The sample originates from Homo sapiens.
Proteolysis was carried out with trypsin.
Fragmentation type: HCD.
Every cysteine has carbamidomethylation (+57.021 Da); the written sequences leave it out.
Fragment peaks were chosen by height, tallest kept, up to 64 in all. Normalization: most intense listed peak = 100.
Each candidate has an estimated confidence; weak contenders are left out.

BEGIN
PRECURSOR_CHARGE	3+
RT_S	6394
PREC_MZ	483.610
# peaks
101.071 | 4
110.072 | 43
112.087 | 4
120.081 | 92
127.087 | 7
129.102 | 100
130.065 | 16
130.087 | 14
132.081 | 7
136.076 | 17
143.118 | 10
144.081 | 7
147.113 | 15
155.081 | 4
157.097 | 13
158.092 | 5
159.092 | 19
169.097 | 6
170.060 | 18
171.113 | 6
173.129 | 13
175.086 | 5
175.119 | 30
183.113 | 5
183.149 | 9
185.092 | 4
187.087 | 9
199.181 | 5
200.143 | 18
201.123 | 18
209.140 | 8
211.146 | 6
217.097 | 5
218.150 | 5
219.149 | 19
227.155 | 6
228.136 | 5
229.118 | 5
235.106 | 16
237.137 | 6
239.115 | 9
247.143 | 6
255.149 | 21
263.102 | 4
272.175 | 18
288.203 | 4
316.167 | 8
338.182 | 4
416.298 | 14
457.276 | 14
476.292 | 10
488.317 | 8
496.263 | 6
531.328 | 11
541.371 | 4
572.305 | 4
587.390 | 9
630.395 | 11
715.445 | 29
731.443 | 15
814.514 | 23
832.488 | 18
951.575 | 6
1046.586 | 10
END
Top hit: GVVFN[+0.9840]VTTVDLKR (0.98)
Chemical formula: C65H109N17O20; Share of listed intensity explained: 49%; Protein: Chloride intracellular channel protein 5 (CLIC5, Q9NZA1); Location: 205-217; Residues the ladder does not order: G1-V2, V3-F4, N5-V6, L11-K12
Peak assignments: imm(R-NH3) at 112.09, imm(F) at 120.08, a2 at 129.10, b2 at 157.10, y1-NH3 at 158.09, int. VT-CO at 173.13, y1 at 175.12, int. VT-H2O at 183.11, int. VT at 201.12, int. VF-CO at 219.15, int. DL at 229.12, int. FN[+0.9840]-CO at 235.11, int. VF at 247.14, int. FN[+0.9840] at 263.10, y3 at 416.30, y8-H2O++ at 457.28, y4 at 531.33, y5 at 630.40, y6 at 731.44, y7 at 832.49, y9 at 1046.59